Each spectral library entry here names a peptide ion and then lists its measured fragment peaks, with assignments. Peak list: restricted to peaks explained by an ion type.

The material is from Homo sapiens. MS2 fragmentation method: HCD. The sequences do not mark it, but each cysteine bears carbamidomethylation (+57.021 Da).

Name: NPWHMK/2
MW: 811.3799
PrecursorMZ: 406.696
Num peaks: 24
110.071 464 immonium H
129.102 540 y1-H2O
130.086 246 y1-NH3
147.113 317 y1
159.091 135 immonium W
184.108 120 a2
195.075 203 b2-NH3
212.103 25 b2
260.142 51 y2-H2O
278.153 292 y2
292.636 61 y4-NH3++
349.675 999 y5++
380.172 21 b3-H2O
381.154 52 b3-NH3
397.203 99 y3-H2O
398.181 87 b3
415.211 592 y3
421.197 380 int PWH
455.185 195 int WHM
518.217 23 b4-NH3
552.237 128 int PWHM
584.268 59 y4-NH3
601.290 489 y4
698.342 679 y5
Probability correct: 98%